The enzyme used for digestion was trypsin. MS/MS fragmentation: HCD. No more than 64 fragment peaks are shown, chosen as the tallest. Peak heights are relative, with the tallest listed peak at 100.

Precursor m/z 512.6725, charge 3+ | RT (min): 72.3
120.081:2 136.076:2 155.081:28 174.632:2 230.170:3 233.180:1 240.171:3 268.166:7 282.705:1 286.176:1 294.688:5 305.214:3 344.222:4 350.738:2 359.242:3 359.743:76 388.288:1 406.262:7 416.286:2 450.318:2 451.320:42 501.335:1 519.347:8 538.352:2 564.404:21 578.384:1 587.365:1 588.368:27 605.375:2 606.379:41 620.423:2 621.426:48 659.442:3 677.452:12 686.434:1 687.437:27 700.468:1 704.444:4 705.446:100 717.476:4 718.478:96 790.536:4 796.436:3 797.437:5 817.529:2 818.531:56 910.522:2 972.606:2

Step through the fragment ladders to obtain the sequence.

With m/z 512.6725 and charge 3+, the precursor has a neutral mass of 1534.996 Da.

Starting from water plus a proton (19.018), the y series reads from the C-terminus:
y1 451.320: +432.302 = K(+304.21)
y2 564.404: +113.084 = L/I
y3 621.426: +57.022 = G
y4 718.478: +97.052 = P
How far from the last y ion to MH+? 817.52 = a stretch of undetermined residues

b series (read from the N-terminus; start 1.007, a proton):
b1 406.262: +405.255 = T with the terminal +304.21
b2 519.347: +113.085 = L/I
b3 606.379: +87.032 = S
b4 705.446: +99.067 = V
b5 818.531: +113.085 = L/I
b7 972.606: +154.075 = a gap that may be G + P (this step gives no order)
From the final b ion to the whole peptide (MH+ minus water): 545.39 = a gap that may be K(+304.21) + L/I (this step gives no order)

The sequence assigned to this spectrum is [TMTpro]-TISVIPGLK[TMTpro], and its computed mass is 1534.994 Da. These steps cannot tell L from I.

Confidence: 99%
Ion assignments: 705.446 -> b4 | 718.478 -> y4 | 359.743 -> y4²⁺ | 818.531 -> b5 | 621.426 -> y3 | 451.320 -> y1 | 606.379 -> b3 | 155.081 -> int PG | 588.368 -> b3-H2O | 687.437 -> b4-H2O | 564.404 -> y2 | 677.452 -> a4 | 519.347 -> b2 | 268.166 -> int IPG | 406.262 -> b1 | 790.536 -> a5 | 305.214 -> tag ion | 972.606 -> b7 | 416.286 -> y5²⁺ | 578.384 -> a3 | 501.335 -> b2-H2O | 700.468 -> y4-H2O | 282.705 -> y2²⁺